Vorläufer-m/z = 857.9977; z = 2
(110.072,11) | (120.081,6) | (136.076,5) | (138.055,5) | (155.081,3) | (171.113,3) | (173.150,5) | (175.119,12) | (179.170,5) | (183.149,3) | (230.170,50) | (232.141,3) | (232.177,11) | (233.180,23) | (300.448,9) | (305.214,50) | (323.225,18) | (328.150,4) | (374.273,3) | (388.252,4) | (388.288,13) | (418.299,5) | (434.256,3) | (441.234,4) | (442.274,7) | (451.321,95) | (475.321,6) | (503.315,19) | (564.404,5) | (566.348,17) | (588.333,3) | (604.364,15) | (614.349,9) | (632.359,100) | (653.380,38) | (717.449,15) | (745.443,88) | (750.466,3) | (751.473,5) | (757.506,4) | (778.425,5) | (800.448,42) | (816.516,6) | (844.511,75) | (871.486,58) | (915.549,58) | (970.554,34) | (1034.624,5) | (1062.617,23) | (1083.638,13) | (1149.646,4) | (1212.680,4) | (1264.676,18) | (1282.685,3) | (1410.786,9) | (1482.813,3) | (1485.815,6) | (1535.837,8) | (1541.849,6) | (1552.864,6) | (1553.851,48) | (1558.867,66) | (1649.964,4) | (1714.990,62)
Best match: [TMTpro]-PTEIVAFSDK[TMTpro]
Estimated probability: 0.99
Other contenders: none close
Modifications: a TMTpro tag on the N-terminus and a TMTpro tag on K10 | Formula: C66[13C]14H129N13[15N]4O23 | Calculated monoisotopic mass: 1713.9798 Da | Precursor mass error: +0.6 ppm | Explained intensity: 69% | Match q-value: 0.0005 | Organism: Homo sapiens | Precursor neutral mass: 1713.981 Da | Order not shown by the fragments: P1-T2
Fragment annotation:
451.321 → y1
566.348 → y2
653.380 → y3
800.448 → y4
871.486 → y5
970.554 → y6
1083.638 → y7
1212.680 → y8
503.315 → b2
632.359 → b3
745.443 → b4
844.511 → b5
915.549 → b6
1062.617 → b7
1149.646 → b8
1264.676 → b9
614.349 → b3-18
374.273 → a1
475.321 → a2
604.364 → a3
717.449 → a4
816.516 → a5
1034.624 → a7
1714.990 → parent
171.113 → VA internal
120.081 → F immonium
305.214 → tag ion

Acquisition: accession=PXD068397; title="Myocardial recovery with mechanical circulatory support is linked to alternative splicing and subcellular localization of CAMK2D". Sample species: Homo sapiens. Protease used: trypsin. Instrument for these spectra: Q Exactive HF-X. These are deconvoluted peaks, so an ion of higher charge, the precursor included, can appear at its 1+ m/z.